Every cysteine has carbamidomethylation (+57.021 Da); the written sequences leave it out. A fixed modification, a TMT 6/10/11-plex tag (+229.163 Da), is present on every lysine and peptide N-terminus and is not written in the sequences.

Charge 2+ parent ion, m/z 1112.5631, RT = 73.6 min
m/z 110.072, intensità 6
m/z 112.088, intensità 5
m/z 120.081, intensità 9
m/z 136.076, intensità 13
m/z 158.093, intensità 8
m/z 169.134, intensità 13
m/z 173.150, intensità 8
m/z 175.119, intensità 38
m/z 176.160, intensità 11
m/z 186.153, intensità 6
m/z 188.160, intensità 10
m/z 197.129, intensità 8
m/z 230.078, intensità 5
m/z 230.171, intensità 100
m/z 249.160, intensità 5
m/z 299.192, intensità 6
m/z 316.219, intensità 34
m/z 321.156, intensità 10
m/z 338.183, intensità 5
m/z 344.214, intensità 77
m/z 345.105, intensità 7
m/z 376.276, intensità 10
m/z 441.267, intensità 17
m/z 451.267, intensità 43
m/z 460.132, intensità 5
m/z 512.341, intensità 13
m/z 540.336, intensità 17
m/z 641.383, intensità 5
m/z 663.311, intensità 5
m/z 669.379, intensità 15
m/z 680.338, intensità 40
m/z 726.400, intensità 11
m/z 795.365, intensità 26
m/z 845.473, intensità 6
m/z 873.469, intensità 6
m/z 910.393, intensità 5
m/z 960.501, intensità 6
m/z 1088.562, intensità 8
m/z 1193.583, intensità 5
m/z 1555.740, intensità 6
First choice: NPVEGFSAGLIDDNDLYR (prob. 99%)
Calculated monoisotopic mass: 2223.1011 Da; Precursor mass error: +4.8 ppm; Intensity explained: 90%; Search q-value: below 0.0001; Precursor neutral mass: 2223.112 Da; Order not fixed by the main ion series: N14-D15
Peak assignments: immonium R-NH3 = 112.088 | immonium F = 120.081 | immonium Y = 136.076 | y1-NH3 = 158.093 | int(PV-CO) = 169.134 | y1 = 175.119 | int(PV) = 197.129 | int(DN) = 230.078 | whole tag = 230.171 | a1 = 316.219 | y2-NH3 = 321.156 | y2 = 338.183 | b1 = 344.214 | int(DDN) = 345.105 | b2 = 441.267 | y3 = 451.267 | int(DDND) = 460.132 | a3 = 512.341 | b3 = 540.336 | a4 = 641.383 | y5-NH3 = 663.311 | b4 = 669.379 | y5 = 680.338 | b5 = 726.400 | y6 = 795.365 | a6 = 845.473 | b6 = 873.469 | y7 = 910.393 | b7 = 960.501 | b9 = 1088.562 | y10 = 1193.583 | y14 = 1555.740

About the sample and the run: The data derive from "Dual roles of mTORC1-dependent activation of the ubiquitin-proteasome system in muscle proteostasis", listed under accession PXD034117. The sample was taken from Mus musculus. Sample details: material: skeletal muscle. Proteins were subjected to digestion with trypsin. Acquisition instrument: Q Exactive HF.